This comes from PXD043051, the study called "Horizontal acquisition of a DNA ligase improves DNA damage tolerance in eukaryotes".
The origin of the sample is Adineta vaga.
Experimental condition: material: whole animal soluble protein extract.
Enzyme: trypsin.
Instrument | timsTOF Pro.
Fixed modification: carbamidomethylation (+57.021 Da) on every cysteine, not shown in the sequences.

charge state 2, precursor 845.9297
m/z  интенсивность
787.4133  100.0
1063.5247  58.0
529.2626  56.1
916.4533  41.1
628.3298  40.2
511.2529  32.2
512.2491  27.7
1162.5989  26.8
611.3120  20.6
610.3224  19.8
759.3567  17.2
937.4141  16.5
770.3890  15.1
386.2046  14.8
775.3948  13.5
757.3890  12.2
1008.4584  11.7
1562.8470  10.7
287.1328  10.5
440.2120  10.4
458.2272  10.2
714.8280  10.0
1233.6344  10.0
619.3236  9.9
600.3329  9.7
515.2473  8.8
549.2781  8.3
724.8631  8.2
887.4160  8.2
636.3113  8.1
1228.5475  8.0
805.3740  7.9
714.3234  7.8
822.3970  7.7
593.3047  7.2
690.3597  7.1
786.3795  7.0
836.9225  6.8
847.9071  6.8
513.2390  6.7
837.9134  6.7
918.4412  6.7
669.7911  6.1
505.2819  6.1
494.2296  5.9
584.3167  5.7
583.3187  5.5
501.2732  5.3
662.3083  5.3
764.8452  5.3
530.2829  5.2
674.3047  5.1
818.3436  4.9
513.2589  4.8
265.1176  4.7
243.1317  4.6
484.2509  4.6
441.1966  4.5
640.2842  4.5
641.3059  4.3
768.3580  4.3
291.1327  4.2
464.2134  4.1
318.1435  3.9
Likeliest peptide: ELTNAVFEPANQMVK [tentative]; or EITNAVFEPANQMVK [tentative]
Leucine and isoleucine cannot be told apart here.
Marked peaks for the first candidate:
m/z 243.1317: b2
m/z 287.1328: internal TNA
m/z 386.2046: internal TNAV
m/z 440.2120: b4-H2O
m/z 441.1966: b4-NH3
m/z 458.2272: b4
m/z 505.2819: y4
m/z 511.2529: b5-H2O
m/z 529.2626: b5
m/z 600.3329: a6
m/z 610.3224: b6-H2O
m/z 611.3120: b6-NH3
m/z 619.3236: y5
m/z 628.3298: b6
m/z 641.3059: internal PANQMV
m/z 690.3597: y6
m/z 724.8631: y13^2
m/z 757.3890: b7-H2O
m/z 770.3890: y7-NH3
m/z 775.3948: b7
m/z 787.4133: y7
m/z 836.9225: parent-H2O^2
m/z 887.4160: b8-NH3
m/z 916.4533: y8
m/z 1063.5247: y9
m/z 1162.5989: y10
m/z 1233.6344: y11